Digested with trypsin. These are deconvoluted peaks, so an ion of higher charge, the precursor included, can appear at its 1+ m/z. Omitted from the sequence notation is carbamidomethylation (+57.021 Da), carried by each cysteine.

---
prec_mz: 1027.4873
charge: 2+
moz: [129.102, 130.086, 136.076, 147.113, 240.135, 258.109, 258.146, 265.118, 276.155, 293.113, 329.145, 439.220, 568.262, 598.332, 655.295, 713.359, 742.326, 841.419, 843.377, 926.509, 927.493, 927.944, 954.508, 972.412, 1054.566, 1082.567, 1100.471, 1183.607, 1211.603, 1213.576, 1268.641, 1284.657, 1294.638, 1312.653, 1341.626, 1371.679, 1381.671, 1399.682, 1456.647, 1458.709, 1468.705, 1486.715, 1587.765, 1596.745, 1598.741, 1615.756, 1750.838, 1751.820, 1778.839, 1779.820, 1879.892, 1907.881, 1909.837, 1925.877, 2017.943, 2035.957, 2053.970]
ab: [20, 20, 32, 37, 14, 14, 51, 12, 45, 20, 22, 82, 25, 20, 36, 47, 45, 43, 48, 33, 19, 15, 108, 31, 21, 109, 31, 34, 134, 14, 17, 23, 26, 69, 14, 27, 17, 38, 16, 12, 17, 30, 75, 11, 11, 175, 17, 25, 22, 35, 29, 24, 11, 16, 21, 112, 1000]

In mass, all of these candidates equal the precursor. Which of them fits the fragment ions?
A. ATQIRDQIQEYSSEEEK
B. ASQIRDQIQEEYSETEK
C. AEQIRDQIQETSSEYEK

C, which is AEQIRDQIQETSSEYEK. Matched b and y ions by option: 7 for A, 4 for B and 24 for C.

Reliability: almost certain
Fragment annotation: 129.102 y1-H2O; 130.086 y1-NH3; 136.076 immonium Y; 147.113 y1; 258.109 internal EQ; 258.146 y2-H2O; 265.118 internal EY-CO; 276.155 y2; 293.113 internal EY; 329.145 b3; 439.220 y3; 568.262 y4; 598.332 b5; 655.295 y5; 713.359 b6; 742.326 y6; 841.419 b7; 843.377 y7; 926.509 a8; 954.508 b8; 972.412 y8; 1054.566 a9; 1082.567 b9; 1100.471 y9; 1183.607 a10; 1211.603 b10; 1284.657 a11; 1294.638 b11-H2O; 1312.653 b11; 1341.626 y11; 1381.671 b12-H2O; 1399.682 b12; 1456.647 y12; 1468.705 b13-H2O; 1486.715 b13; 1587.765 a14; 1598.741 b14-NH3; 1615.756 b14; 1750.838 a15; 1778.839 b15; 1907.881 b16; 2053.970 precursor